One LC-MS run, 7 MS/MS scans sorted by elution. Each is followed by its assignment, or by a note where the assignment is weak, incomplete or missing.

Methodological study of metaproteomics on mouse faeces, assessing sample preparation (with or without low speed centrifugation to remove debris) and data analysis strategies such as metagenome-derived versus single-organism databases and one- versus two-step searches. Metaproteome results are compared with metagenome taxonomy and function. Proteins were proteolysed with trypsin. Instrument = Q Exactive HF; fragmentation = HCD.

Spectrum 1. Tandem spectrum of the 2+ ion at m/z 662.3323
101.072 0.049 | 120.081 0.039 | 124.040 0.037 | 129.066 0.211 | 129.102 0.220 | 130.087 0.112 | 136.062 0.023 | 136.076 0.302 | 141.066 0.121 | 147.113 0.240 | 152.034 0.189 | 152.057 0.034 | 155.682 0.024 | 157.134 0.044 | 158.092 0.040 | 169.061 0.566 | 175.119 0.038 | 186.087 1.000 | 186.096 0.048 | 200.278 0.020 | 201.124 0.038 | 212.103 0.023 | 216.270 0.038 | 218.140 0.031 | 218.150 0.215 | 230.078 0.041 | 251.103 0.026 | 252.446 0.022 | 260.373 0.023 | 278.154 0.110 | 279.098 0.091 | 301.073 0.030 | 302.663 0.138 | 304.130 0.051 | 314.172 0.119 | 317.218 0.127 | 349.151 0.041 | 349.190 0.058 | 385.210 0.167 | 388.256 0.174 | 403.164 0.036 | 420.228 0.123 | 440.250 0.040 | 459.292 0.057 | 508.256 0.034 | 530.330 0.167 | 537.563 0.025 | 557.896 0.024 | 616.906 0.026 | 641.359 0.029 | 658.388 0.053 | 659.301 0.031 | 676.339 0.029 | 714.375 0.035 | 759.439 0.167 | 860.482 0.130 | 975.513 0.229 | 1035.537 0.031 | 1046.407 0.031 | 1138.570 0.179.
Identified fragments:
ion	m/z
Q immonium	101.07
y1-H2O+	129.10
y1-NH3+	130.09
Y immonium	136.08
y1+	147.11
a2+	158.09
b2-NH3+	169.06
b2+	186.09
y2-NH3+	201.12
y2+	218.15
internal-YD-CO	251.10
internal-YD	279.10
y3+	317.22
b3+	349.15
y4+	388.26
y5+	459.29
y6+	530.33
y7-NH3+	641.36
y7+	658.39
y8+	759.44
y9+	860.48
y10+	975.51
y11+	1138.57
Best candidate: GQYDTTQAAAVAK 0.99
Matched intensity: 66%; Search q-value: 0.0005

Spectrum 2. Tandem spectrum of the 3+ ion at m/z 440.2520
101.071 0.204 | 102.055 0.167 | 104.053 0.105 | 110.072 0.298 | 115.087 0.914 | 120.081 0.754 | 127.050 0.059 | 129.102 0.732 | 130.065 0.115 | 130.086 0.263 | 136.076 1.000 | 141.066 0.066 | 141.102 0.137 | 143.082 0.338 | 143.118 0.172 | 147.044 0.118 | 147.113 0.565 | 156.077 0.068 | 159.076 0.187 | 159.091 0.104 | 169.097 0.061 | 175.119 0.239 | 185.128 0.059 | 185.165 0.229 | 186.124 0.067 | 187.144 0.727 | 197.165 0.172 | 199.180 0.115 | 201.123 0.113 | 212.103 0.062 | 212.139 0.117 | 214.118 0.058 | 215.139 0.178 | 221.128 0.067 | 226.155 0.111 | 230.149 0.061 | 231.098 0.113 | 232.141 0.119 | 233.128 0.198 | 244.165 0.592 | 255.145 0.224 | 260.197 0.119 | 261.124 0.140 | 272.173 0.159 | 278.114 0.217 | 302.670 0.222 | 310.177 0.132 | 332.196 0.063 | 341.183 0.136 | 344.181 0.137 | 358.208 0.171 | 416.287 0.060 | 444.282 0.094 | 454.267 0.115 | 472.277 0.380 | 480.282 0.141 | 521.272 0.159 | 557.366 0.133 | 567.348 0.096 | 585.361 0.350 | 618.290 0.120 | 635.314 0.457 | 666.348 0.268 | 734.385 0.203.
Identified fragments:
ion	m/z
E immonium	102.06
y1-H2O+	129.10
y1-NH3+	130.09
Y immonium	136.08
y1+	147.11
b2-H2O+	212.14
y2-H2O+	226.16
b2+	230.15
y2+	244.17
b3-H2O+	341.18
internal-TEI	344.18
y3+	358.21
a4+	444.28
b4-H2O+	454.27
b4+	472.28
y4+	521.27
a5+	557.37
b5-H2O+	567.35
b5+	585.36
y5-NH3+	618.29
y5+	635.31
y6+	734.39
Best candidate: KTEILVNYNPK 0.99
Matched intensity: 44%; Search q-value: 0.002

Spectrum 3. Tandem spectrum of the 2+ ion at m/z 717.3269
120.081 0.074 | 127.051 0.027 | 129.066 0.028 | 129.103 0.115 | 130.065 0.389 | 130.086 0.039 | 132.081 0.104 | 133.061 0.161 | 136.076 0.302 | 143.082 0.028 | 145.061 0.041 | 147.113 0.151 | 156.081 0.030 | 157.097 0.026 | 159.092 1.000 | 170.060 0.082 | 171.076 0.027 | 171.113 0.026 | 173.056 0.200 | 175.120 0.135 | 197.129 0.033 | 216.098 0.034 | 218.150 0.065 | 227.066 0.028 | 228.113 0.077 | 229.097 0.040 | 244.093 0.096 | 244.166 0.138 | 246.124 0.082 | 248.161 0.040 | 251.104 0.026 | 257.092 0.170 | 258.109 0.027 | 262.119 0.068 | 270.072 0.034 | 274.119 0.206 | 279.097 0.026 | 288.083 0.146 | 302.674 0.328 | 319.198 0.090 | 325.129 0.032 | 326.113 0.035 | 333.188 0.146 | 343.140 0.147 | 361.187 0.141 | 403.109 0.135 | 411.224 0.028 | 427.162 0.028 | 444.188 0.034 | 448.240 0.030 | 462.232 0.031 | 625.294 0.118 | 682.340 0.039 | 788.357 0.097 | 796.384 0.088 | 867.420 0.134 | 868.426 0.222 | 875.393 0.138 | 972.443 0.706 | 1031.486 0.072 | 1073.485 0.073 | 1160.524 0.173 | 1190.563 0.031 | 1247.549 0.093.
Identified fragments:
ion	m/z
Y immonium	136.08
W immonium	159.09
y1+	175.12
a2+	246.12
internal-SY	251.10
b2+	274.12
y3+	333.19
b3-H2O+	343.14
b4-H2O+	444.19
y4+	462.23
y5+	625.29
y6+	788.36
y7+	875.39
y8+	972.44
y9+	1073.49
y10+	1160.52
y11+	1247.55
Best candidate: WSSTPSYYEGTR 0.90
Matched intensity: 47%; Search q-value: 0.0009

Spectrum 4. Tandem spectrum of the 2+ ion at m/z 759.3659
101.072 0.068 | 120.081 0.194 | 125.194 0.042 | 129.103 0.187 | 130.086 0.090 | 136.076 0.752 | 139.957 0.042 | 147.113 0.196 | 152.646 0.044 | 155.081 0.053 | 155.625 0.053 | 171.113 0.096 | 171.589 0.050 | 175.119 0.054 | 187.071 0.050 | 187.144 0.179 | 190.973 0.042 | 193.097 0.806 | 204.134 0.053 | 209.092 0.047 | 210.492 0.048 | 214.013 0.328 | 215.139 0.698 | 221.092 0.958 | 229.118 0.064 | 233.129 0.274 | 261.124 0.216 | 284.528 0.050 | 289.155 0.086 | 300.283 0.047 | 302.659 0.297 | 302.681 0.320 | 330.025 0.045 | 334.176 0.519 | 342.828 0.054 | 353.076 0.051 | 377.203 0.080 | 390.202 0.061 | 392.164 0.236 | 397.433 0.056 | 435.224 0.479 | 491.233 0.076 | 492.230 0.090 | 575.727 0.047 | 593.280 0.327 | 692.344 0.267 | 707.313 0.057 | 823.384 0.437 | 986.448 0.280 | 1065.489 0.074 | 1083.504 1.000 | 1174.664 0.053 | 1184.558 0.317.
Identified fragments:
ion	m/z
y1-H2O+	129.10
y1-NH3+	130.09
Y immonium	136.08
y1+	147.11
internal-IT-CO	187.14
a2+	193.10
internal-IT	215.14
b2+	221.09
internal-PY-CO	233.13
internal-PY	261.12
b3+	334.18
y3+	377.20
internal-PYM	392.16
b4+	435.22
internal-PYMV	491.23
y4+	492.23
y5+	593.28
y6+	692.34
y7+	823.38
y8+	986.45
y9-H2O+	1065.49
y9+	1083.50
y10+	1184.56
Best candidate: GYITPYMVTDTEK 0.99
Matched intensity: 77%; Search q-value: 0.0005

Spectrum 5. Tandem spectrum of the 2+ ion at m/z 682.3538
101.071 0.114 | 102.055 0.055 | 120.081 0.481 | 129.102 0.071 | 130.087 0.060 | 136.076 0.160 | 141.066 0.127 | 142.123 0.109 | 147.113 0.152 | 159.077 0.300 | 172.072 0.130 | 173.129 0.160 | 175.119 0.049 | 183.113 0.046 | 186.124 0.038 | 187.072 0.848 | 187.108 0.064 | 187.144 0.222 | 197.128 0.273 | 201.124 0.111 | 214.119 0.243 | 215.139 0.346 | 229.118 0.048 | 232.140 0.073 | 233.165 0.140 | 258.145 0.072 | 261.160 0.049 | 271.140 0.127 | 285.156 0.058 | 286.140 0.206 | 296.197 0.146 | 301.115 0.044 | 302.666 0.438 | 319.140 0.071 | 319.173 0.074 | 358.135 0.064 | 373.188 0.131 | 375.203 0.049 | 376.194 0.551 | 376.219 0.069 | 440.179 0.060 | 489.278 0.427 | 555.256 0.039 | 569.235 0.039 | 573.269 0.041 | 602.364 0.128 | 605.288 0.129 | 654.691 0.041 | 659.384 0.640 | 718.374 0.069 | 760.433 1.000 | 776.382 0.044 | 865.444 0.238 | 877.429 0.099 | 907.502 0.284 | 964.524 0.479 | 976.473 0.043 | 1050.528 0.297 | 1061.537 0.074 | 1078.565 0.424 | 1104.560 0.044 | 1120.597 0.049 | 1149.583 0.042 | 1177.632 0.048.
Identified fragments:
ion	m/z
E immonium	102.06
F immonium	120.08
a2+	159.08
internal-NG	172.07
y1+	175.12
internal-VN-CO	186.12
b2+	187.07
internal-EV-CO	201.12
internal-VN	214.12
internal-EV	229.12
y2+	232.14
a3+	258.15
internal-VNG	271.14
b3+	286.14
internal-NGF	319.14
y3+	319.17
y4+	376.19
b5-NH3+	440.18
y5+	489.28
y6+	602.36
y7+	659.38
y8+	760.43
y9+	907.50
y10+	964.52
y11-NH3+	1061.54
y11+	1078.57
y12+	1177.63
Best candidate: GEVNGFTGLLGSGR 0.99
Matched intensity: 62%; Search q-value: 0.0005

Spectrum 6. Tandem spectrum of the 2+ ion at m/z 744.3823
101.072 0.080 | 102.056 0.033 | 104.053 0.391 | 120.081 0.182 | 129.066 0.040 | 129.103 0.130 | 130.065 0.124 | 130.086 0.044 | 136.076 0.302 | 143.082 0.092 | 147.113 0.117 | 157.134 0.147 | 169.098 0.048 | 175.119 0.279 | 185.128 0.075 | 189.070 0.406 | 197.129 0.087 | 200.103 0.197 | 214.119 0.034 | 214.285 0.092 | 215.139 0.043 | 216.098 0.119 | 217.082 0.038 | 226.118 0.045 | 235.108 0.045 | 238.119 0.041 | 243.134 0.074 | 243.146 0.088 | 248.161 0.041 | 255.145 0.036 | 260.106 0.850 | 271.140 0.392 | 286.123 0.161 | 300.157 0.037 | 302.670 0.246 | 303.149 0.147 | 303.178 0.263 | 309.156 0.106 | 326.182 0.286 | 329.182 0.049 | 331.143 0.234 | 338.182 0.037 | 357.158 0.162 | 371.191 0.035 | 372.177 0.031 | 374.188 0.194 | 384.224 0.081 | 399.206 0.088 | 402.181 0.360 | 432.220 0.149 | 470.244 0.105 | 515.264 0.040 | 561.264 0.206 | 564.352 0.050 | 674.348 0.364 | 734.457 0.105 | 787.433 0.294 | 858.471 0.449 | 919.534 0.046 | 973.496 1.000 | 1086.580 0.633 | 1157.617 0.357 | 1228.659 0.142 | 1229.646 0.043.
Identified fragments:
ion	m/z
Q immonium	101.07
E immonium	102.06
M immonium	104.05
internal-GA	129.07
internal-AA	143.08
internal-AI-CO	157.13
y1+	175.12
internal-AI	185.13
b2+	189.07
internal-GAA	200.10
internal-AAA	214.12
internal-LE-CO	215.14
internal-LE	243.13
b3+	260.11
internal-GAAA	271.14
internal-AID	300.16
a4+	303.15
y2+	303.18
b4+	331.14
internal-AAID	371.19
internal-LEE	372.18
a5+	374.19
b5+	402.18
y3+	432.22
b6+	515.26
y4+	561.26
y5+	674.35
y6+	787.43
y7+	858.47
y8+	973.50
y9+	1086.58
y10+	1157.62
y11+	1228.66
Best candidate: MGAAAIDALLEEQR 0.99
Matched intensity: 72%; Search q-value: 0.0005

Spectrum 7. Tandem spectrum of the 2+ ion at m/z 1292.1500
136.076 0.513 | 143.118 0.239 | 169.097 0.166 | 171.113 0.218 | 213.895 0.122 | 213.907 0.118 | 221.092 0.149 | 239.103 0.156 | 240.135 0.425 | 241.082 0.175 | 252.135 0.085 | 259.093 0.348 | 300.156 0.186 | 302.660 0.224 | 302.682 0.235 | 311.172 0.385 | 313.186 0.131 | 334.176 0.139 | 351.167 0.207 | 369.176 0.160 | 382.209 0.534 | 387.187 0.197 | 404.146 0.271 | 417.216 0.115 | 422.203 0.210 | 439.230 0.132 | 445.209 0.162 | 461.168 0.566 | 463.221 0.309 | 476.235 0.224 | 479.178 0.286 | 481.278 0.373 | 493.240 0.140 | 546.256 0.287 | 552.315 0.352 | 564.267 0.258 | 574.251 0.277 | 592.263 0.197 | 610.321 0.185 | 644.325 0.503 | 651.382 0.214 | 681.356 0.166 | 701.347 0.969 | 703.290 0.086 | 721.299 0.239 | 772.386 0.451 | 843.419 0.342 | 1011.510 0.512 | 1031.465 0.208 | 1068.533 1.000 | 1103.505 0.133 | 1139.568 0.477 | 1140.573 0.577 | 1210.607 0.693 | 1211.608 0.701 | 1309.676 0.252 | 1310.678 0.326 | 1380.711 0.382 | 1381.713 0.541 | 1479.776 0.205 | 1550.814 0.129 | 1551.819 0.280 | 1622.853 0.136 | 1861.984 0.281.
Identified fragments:
ion	m/z
Y immonium	136.08
b2-H2O+	241.08
b2+	259.09
y3-H2O+	387.19
b3-H2O+	404.15
b4-H2O+	461.17
b4+	479.18
a5+	564.27
b5-H2O+	574.25
b5+	592.26
b6-H2O+	703.29
b6+	721.30
b10+	1031.47
Best candidate: EEYGIEPAAAAVAVAAGPAAGAAAVEEK 0.60; alternatively other 0.40